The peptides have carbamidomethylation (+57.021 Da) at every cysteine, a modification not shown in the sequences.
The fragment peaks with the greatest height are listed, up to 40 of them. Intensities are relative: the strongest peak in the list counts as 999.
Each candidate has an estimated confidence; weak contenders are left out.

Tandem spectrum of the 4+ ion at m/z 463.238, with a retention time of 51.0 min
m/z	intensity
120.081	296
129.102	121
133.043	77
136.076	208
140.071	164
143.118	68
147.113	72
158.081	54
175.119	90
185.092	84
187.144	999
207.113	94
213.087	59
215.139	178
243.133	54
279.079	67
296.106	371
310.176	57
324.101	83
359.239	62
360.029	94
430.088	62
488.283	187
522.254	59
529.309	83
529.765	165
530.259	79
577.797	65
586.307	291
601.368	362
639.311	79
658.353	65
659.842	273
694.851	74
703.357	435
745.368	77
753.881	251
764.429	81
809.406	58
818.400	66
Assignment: TLETSFIRDEEERPK
Conf.: 99%
Lower-ranked matches: none in contention
Explained intensity: 57%
Bond coverage: 9 of 14
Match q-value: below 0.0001
Source protein: Flavanone 3-dioxygenase (F3H, A0A3Q7F6V7)
Residues: 14-28
Taxon: Solanum lycopersicum
Precursor neutral mass: 1848.923 Da
Peak annotations: y1 = 147.11, y4 = 529.31, y5 = 658.35, y8^2 = 529.77, y9^2 = 586.31, y10^2 = 659.84, y11^2 = 703.36, y12^2 = 753.88, y13^2 = 818.40, b2 = 215.14, y1-18 = 129.10, y9-17^2 = 577.80, y12-17^2 = 745.37, a2 = 187.14, int LE = 243.13, imm. F = 120.08

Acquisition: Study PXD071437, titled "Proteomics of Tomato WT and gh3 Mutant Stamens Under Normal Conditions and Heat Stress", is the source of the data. The sample under study is from Solanum lycopersicum. Sample conditions: strain: Micro-Tom; material: stamens from 10 mm floral buds. The peptides come from proteins digested with trypsin. The data come from Q Exactive.